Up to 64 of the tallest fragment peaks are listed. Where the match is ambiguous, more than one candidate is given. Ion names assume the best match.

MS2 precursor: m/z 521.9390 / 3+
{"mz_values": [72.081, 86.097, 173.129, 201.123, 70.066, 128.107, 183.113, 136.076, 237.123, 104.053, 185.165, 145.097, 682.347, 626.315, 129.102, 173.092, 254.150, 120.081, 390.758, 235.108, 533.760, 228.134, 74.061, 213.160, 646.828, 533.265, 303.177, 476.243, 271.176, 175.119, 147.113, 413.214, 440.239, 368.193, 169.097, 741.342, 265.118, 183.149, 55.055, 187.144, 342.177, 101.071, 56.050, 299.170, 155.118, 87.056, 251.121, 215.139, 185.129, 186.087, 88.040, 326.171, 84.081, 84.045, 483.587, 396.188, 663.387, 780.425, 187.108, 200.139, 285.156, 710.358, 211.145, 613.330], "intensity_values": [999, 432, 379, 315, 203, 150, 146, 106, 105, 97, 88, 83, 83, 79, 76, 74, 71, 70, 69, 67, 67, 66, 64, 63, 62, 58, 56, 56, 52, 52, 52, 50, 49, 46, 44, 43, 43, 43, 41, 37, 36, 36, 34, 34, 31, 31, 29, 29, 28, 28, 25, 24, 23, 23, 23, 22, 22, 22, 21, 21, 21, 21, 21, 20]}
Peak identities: 175.12 is y1 | 303.18 is y2 | 440.24 is y3 | 626.32 is y4 | 741.34 is y5 | 476.24 is y7(2+) | 533.27 is y8(2+) | 646.83 is y11(2+) | 682.35 is y12(2+) | 201.12 is b2 | 613.33 is b7 | 183.11 is b2-H2O | 254.15 is b3-H2O | 368.19 is b5-H2O | 173.13 is a2 | 145.10 is internal TA-CO | 173.09 is internal TA | 183.15 is internal PI-CO | 186.09 is internal AGG | 200.14 is internal LN-CO | 211.15 is internal PI | 228.13 is internal LN | 285.16 is internal GLN | 299.17 is internal AGGL | 326.17 is internal PID | 342.18 is internal GGLN | 70.07 is P immonium | 72.08 is V immonium | 74.06 is T immonium | 84.05 is Q-NH3 immonium | 86.10 is L/I immonium | 87.06 is N immonium | 88.04 is D immonium | 101.07 is Q immonium
Best candidate: VTAGGLNPIDWHQR
Probability: 99%
Modified residues: none
Theoretical neutral mass: 1562.7954 Da
Share of listed intensity explained: 70%
Backbone bonds with an ion: 9 of 13
Protein match: Quinone oxidoreductase (CNAG_02933, J9VMC9)
Protein positions: 38-51
Species: Cryptococcus neoformans
Precursor neutral mass: 1562.795 Da
Order not fixed by the main ion series: V1-T2, G4-L6, P8-I9

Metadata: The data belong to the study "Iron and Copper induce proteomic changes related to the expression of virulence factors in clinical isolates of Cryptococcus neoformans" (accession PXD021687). The sample was obtained from Cryptococcus neoformans VNI. Sample conditions: strain: clinical isolate 2807 (VNI); material: cytoplasmic protein extract of yeast cells; medium: minimal medium. Cleaved with trypsin. Spectra from Q Exactive HF.